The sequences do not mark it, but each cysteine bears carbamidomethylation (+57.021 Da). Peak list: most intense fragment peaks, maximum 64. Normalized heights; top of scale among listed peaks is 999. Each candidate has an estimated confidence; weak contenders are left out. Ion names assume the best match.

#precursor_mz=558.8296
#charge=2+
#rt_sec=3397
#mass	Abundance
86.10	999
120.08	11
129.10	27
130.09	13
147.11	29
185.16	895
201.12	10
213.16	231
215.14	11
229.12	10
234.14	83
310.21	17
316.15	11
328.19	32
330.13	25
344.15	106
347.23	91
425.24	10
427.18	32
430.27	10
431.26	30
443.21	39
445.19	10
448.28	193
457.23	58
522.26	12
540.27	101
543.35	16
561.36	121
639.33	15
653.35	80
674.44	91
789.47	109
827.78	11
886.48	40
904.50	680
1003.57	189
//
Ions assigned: y1 (147.11) | y2 (234.14) | y3 (347.23) | y4 (448.28) | y5 (561.36) | y6 (674.44) | y7 (789.47) | y8 (904.50) | y9 (1003.57) | b2 (213.16) | b3 (328.19) | b4 (443.21) | y1-H2O (129.10) | y1-NH3 (130.09) | y4-H2O (430.27) | y5-H2O (543.35) | y8-H2O (886.48) | a2 (185.16) | int(LS) (201.12) | int(LT) (215.14) | int(DI) (229.12) | int(VDD) (330.13) | int(DDI) (344.15) | int(DDIL) (457.23) | imm(L/I) (86.10)
Sequence: IVDDILTLSK [almost certain, 99%]
Chemical formula: C50H89N11O17 | Mass error: +0.8 ppm | Bond coverage: 9 of 9 | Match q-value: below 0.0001 | Protein match: Histidine kinase group protein (SMACR_00215, A0A8S9A4P1) | Protein positions: 1090-1099 | Organism: Sordaria macrospora | Measured neutral mass: 1115.645 Da

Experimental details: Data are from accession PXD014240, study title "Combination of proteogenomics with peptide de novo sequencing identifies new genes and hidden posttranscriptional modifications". The sample comes from Sordaria macrospora. Enzyme: trypsin.